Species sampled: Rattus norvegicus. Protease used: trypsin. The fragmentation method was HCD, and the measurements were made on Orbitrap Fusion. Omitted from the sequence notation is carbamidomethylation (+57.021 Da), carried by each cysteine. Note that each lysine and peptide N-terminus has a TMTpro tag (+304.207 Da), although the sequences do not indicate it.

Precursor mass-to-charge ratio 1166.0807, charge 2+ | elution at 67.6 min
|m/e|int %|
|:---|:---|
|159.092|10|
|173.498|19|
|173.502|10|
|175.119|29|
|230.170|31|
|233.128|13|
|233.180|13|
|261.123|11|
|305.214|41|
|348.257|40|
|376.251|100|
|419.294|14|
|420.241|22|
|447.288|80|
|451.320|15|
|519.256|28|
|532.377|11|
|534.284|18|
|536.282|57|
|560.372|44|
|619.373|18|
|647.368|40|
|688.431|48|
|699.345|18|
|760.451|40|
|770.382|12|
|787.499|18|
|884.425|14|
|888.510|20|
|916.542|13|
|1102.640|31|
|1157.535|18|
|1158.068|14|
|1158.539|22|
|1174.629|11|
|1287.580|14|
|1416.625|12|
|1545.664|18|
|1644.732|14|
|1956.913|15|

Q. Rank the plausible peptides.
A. AALQVEEESWNAYPYTR
ID confidence: 0.99
Also possible: n/a

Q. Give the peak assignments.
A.
175.119: y1
536.282: y4
699.345: y5
770.382: y6
884.425: y7
1157.535: y9
376.251: b1
447.288: b2
560.372: b3
688.431: b4
787.499: b5
916.542: b6
1174.629: b8
519.256: y4-NH3
348.257: a1
419.294: a2
532.377: a3
233.128: YP-CO internal
261.123: YP internal
159.092: imm. W
305.214: cleaved tag
1158.539: y9 isotope